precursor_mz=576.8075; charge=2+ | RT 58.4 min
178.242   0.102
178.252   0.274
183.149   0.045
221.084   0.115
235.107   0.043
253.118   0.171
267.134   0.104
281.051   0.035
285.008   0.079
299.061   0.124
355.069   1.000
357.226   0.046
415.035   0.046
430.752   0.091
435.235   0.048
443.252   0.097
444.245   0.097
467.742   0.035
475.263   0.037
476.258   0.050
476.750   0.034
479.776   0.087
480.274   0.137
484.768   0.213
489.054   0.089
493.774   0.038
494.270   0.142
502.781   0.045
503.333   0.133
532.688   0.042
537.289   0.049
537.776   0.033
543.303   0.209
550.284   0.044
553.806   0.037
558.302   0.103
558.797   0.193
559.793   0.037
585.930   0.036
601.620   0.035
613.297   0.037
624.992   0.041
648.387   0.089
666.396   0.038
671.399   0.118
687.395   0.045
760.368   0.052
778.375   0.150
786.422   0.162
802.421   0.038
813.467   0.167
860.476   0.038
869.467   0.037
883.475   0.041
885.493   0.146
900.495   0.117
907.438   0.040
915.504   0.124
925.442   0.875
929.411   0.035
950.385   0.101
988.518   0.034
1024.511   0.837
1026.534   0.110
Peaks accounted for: [(253.118, "y2 +SF"), (778.375, "y6"), (925.442, "y7 +F"), (1024.511, "y8 +V"), (503.333, "b4"), (666.396, "b5 +Y"), (813.467, "b6 +F"), (900.495, "b7 +S"), (494.270, "b8²⁺ +S"), (235.107, "y2-H2O"), (760.368, "y6-H2O"), (907.438, "y7-H2O"), (357.226, "b3-H2O"), (648.387, "b5-H2O"), (883.475, "b7-NH3")]
Rank 1: KVFKYFSSF [0.99]
Chemical formula: C59H81N11O13
Theoretical neutral mass: 1151.6015 Da
Error: -0.9 ppm
Matched intensity: 37%
Protein match: Zinc finger protein 486 (ZNF486, Q96H40)
Protein's organism: Homo sapiens
Measured neutral mass: 1151.600 Da
Order not fixed by the main ion series: none

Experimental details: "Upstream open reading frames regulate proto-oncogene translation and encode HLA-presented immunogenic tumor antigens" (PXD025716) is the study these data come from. The sample material stems from Homo sapiens. The peptides were not produced by a protease digestion step. Spectra were acquired by CID fragmentation.